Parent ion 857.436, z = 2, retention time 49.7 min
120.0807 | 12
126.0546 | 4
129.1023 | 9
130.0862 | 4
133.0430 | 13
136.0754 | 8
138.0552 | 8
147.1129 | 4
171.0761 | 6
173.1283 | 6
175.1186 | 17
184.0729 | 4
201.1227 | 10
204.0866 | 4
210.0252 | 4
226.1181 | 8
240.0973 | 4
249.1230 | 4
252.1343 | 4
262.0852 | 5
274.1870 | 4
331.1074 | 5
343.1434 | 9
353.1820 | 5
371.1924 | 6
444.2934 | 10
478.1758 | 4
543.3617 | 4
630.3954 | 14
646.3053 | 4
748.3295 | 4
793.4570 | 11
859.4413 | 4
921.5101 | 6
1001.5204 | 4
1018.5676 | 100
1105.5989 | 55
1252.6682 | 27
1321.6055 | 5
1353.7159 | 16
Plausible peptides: {"LSC[Carbamidomethyl]TFSPQYSVAVVR": "confident, 99%"}
Modified residues: carbamidomethylation on C3
Molecular formula: C76H120N20O23S
Calculated monoisotopic mass: 1712.8556 Da
Explained intensity: 78%
Bond coverage: 12 of 14
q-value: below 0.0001
Neutral mass: 1712.857 Da
Peaks accounted for: 120.0807 is F immonium, 133.0430 is C(cam) immonium, 136.0754 is Y immonium, 173.1283 is a2, 175.1186 is y1, 201.1227 is b2, 226.1181 is internal PQ, 249.1230 is internal TF, 262.0852 is internal C[Carbamidomethyl]T, 274.1870 is y2, 343.1434 is b3-18, 444.2934 is y4, 543.3617 is y5, 630.3954 is y6, 793.4570 is y7, 921.5101 is y8, 1018.5676 is y9, 1105.5989 is y10, 1252.6682 is y11, 1353.7159 is y12

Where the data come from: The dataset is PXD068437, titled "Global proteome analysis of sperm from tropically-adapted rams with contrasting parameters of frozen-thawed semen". Organism(s): Ovis aries. Sample details: strain: hair sheep. enzyme=trypsin. MS used: Q Exactive Plus.